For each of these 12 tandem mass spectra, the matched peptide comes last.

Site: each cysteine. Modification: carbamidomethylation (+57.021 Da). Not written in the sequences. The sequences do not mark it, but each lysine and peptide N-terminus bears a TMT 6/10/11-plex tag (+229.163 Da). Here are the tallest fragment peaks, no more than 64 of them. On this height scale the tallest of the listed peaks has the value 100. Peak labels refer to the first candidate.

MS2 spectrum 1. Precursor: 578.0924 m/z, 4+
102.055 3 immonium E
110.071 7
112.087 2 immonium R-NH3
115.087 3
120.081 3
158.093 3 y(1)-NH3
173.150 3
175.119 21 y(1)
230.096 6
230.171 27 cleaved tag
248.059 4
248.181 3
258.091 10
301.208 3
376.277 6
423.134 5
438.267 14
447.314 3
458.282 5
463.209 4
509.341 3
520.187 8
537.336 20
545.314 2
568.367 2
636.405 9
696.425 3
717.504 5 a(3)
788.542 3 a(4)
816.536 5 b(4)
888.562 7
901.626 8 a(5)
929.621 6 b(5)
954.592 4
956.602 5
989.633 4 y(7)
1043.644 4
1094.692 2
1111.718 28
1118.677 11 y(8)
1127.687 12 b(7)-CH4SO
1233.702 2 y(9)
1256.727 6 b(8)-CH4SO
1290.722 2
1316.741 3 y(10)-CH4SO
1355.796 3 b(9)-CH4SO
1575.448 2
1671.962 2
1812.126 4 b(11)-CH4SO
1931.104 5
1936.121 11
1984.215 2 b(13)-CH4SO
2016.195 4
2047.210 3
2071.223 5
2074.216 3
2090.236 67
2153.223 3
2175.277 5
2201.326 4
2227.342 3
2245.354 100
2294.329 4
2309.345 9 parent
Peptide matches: {"GTKALM[Oxidation]DEVVKATSR": "fairly confident"}
Formula: C91[13C]12H180N23[15N]3O30S
Intensity explained: 26%
Bonds covered: 6 of 14
Source protein: Phosphoglycerate kinase 1 (PGK1, P00558)

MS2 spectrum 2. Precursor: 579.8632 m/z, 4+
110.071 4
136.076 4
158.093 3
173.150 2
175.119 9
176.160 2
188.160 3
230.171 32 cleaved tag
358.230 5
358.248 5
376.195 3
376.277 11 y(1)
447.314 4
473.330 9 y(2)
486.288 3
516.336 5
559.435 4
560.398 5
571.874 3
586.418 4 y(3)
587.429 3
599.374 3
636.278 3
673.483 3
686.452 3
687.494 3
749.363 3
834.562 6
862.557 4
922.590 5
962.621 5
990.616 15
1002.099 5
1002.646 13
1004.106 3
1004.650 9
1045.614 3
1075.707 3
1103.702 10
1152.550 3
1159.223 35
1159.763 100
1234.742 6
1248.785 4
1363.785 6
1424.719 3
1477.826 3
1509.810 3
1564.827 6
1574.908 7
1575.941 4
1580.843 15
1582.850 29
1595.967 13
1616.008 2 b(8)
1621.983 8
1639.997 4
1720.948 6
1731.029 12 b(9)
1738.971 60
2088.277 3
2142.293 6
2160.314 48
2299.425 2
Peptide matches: {"EAQKETIKDLPK": "fairly confident"}
Formula: C93[13C]16H186N20[15N]4O29
Intensity explained: 11%
Bonds covered: 4 of 11
Source protein: TBC1 domain family member 9B (TBC1D9B, Q66K14)

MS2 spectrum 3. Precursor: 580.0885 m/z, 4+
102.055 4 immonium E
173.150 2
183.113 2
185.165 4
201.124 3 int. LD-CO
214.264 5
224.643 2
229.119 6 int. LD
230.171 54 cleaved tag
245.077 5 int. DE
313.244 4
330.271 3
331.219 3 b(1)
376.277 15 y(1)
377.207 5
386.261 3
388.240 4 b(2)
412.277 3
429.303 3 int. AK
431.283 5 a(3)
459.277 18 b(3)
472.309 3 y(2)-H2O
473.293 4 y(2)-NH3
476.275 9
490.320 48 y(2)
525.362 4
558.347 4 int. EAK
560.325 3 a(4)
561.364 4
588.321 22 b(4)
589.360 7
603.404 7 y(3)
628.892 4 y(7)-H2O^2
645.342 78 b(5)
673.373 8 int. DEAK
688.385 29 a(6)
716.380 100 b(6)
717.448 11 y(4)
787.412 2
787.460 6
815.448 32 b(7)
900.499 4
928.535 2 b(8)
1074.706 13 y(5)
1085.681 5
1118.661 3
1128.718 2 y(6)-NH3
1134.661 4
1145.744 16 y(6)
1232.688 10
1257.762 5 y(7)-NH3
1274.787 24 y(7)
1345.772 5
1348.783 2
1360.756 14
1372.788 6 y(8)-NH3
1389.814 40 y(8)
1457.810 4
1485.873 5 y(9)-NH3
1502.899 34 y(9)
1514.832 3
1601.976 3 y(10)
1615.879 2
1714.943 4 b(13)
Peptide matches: {"TGAEGAVLDEAKNINK": "confident"}
Formula: C92[13C]12H176N23[15N]3O32
Intensity explained: 84%
Bonds covered: 15 of 15

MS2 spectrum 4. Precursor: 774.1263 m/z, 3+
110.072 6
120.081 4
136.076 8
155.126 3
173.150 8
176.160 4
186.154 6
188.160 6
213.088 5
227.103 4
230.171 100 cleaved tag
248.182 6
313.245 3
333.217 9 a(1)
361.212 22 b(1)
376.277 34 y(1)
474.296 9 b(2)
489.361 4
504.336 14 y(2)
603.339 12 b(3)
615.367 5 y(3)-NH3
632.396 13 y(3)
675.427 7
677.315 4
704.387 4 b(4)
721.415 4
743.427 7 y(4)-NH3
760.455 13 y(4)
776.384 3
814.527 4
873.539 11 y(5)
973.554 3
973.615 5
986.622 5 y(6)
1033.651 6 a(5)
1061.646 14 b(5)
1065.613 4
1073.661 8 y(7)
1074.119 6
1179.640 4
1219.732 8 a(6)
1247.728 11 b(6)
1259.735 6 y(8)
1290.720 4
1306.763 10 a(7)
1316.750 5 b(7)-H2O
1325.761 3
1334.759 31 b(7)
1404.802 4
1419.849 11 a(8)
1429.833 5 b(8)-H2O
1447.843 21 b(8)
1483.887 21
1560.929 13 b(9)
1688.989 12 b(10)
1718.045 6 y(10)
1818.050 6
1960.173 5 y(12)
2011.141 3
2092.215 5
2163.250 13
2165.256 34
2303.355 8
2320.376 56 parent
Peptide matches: {"MLETKWSLLQQQK": "confident"}
Formula: C97[13C]12H181N22[15N]3O27S
Intensity explained: 69%
Bonds covered: 12 of 12
Source protein: Keratin, type II cytoskeletal 8 (KRT8, P05787)

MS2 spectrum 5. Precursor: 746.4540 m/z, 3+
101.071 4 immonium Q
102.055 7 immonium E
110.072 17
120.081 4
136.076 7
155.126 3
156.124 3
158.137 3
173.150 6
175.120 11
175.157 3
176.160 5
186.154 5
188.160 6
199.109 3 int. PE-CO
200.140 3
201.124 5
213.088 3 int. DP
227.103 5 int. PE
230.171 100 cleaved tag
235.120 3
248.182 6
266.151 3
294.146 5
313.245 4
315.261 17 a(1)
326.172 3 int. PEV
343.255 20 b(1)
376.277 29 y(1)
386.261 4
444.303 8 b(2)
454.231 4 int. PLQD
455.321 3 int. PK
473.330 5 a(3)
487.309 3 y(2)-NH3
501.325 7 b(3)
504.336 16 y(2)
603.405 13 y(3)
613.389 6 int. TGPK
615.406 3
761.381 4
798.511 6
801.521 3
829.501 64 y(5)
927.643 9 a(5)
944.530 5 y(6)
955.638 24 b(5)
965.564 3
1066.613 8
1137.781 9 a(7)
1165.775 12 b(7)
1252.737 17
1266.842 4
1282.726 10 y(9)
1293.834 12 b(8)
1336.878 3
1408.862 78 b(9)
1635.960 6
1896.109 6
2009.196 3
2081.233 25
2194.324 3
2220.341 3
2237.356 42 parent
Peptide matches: {"ITGPKPLQDPEVQK": "confident"}
Formula: C93[13C]12H176N21[15N]3O28
Intensity explained: 72%
Bonds covered: 10 of 13
Source protein: Rho guanine nucleotide exchange factor 11 (ARHGEF11, O15085)

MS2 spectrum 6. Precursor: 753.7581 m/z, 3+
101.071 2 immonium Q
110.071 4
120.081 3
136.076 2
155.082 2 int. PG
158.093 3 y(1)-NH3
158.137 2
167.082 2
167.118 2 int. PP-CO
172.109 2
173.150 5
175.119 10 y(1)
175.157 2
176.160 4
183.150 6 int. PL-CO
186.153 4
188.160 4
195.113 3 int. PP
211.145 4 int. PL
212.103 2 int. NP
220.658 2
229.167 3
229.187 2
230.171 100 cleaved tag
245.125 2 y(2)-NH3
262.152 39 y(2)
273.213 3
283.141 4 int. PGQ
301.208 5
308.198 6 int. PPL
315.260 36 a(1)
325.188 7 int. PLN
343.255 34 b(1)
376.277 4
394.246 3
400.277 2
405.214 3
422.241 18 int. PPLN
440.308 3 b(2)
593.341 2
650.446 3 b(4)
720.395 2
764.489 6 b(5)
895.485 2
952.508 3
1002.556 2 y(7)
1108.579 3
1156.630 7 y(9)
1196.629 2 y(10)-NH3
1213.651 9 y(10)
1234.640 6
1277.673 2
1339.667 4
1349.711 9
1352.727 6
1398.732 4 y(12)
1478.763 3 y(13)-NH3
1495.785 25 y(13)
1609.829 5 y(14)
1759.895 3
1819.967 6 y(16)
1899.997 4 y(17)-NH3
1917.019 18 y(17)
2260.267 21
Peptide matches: {"IPPLNPGQGPGPNKGDSR": "confident"}
Formula: C93[13C]8H165N27[15N]2O29
Intensity explained: 75%
Bonds covered: 10 of 17
Source protein: pre-mRNA 3' end processing protein WDR33 (WDR33, Q9C0J8)

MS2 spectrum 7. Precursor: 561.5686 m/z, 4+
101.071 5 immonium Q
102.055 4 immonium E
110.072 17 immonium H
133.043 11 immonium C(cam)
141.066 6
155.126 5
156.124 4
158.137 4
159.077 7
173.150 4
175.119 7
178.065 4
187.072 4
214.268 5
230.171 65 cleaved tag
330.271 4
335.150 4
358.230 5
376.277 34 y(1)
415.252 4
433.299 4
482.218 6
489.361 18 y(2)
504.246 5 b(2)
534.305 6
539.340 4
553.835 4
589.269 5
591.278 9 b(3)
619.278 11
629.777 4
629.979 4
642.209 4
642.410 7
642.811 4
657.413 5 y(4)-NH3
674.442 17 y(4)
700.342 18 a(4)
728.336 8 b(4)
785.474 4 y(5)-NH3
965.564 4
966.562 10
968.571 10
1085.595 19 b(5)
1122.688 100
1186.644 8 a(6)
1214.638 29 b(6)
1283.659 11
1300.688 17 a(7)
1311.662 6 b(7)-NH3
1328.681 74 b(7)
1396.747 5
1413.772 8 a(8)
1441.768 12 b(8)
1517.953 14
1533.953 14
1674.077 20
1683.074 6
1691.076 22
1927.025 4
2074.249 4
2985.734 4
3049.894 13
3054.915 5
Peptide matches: {"CNSHKENIQGQLK": "confident"}
Formula: C87[13C]12H166N25[15N]3O28S
Intensity explained: 51%
Bonds covered: 10 of 12
Source protein: FYVE and coiled-coil domain-containing protein 1 (FYCO1, Q9BQS8)

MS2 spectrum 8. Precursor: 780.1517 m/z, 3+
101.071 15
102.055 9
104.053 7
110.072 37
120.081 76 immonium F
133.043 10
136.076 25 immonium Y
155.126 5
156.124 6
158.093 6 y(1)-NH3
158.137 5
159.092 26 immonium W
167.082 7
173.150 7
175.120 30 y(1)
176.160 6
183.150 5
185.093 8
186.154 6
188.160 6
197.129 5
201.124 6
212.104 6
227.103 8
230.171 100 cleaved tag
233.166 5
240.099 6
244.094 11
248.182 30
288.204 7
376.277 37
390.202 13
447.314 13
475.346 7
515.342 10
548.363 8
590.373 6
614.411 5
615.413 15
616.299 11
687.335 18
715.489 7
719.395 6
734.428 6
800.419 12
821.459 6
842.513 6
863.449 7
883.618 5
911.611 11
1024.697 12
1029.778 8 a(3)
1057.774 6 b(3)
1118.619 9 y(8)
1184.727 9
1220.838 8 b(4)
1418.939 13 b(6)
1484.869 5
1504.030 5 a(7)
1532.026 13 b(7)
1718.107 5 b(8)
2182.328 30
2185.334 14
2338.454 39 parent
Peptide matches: {"KKIYPTIWWLFR": "confident"}
Formula: C109[13C]12H183N22[15N]3O21
Intensity explained: 42%
Bonds covered: 6 of 11
Source protein: Glucose-6-phosphate 1-dehydrogenase (G6PD, P11413)

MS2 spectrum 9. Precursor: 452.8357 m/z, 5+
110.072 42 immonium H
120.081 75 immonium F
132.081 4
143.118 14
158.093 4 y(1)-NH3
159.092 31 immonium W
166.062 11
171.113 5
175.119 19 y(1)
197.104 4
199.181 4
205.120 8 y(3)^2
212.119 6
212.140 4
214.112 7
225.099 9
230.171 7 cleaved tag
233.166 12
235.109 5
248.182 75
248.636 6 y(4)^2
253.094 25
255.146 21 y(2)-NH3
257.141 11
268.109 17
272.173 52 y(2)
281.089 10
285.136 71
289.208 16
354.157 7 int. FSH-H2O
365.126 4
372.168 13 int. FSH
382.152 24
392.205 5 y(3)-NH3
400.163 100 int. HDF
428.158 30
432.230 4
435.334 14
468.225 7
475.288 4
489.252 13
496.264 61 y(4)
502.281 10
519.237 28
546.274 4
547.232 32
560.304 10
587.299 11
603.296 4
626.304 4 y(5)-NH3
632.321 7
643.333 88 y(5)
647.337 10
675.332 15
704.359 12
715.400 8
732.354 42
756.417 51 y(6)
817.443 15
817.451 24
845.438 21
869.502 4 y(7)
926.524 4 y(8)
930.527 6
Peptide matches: {"FHDFLGDSWGILFSHPR": "confident"}
Formula: C105[13C]4H151N26[15N]O26
Intensity explained: 47%
Bonds covered: 8 of 16
Source protein: Peroxiredoxin-6 (PRDX6, P30041)

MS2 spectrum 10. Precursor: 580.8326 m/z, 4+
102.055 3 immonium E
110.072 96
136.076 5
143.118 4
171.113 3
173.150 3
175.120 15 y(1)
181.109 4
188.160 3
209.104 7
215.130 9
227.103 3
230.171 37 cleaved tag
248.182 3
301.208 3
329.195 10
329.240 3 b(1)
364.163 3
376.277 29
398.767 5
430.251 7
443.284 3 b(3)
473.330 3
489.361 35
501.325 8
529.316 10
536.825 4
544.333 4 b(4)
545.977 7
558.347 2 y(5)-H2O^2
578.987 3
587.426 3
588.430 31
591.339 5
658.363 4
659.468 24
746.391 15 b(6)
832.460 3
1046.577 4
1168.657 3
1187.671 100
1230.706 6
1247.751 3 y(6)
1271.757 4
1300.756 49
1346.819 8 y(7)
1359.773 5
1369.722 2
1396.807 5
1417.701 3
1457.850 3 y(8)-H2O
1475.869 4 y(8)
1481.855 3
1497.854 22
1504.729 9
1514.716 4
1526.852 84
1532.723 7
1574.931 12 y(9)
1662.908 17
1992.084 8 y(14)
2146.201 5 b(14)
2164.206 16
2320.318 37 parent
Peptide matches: {"VGGTSDVEVNEKKDR": "fairly confident"}
Formula: C90[13C]12H173N24[15N]3O33
Intensity explained: 19%
Bonds covered: 8 of 14
Source protein: 60 kDa heat shock protein, mitochondrial (HSPD1, P10809)

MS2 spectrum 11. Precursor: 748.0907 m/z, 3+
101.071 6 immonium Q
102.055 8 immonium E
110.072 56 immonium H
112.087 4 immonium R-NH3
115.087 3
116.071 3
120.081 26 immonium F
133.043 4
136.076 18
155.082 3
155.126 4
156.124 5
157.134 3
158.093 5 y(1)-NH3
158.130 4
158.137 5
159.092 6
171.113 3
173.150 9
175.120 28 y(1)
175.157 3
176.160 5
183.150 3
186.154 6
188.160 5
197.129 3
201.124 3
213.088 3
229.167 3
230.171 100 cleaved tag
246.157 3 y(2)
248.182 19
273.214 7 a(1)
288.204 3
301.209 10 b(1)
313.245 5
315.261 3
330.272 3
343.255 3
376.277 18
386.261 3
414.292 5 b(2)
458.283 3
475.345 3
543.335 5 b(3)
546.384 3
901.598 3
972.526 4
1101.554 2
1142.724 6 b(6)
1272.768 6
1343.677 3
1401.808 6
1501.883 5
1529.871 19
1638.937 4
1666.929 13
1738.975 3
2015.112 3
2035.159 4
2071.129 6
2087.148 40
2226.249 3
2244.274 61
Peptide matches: {"AIEKLEEEQHALFAR": "fairly confident"}
Formula: C95[13C]8H166N24[15N]2O29
Intensity explained: 43%
Bonds covered: 6 of 14
Source protein: Isoform 4 of Inhibitor of nuclear factor kappa-B kinase-interacting protein (IKBIP, Q70UQ0-4)

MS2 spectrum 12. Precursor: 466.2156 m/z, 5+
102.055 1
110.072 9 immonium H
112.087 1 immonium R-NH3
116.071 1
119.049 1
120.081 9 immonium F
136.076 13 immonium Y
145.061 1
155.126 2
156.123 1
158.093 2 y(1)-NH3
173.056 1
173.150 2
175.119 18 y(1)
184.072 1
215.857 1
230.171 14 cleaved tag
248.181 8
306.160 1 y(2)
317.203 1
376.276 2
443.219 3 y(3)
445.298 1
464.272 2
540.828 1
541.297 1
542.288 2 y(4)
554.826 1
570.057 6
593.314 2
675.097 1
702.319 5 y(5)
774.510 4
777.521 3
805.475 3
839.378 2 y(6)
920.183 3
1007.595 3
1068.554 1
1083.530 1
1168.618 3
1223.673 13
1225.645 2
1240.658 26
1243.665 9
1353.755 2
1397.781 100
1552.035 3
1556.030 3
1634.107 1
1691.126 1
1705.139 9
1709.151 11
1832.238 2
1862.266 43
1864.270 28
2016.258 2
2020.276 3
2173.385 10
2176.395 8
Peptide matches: {"YGDGGSTFQSTTGHCVHMR": "fairly confident"}
Formula: C94[13C]4H148N29[15N]O32S2
Intensity explained: 19%
Bonds covered: 6 of 18
Source protein: Heterogeneous nuclear ribonucleoprotein H (HNRNPH1, P31943)

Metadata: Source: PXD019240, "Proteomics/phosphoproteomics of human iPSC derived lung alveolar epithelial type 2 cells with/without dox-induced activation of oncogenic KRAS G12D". This one is from Homo sapiens. The proteins underwent trypsin digestion. Acquisition was done on Q Exactive HF-X. Peaks come from MaxQuant's processed lists, in which most multiply charged fragments are given as 1+.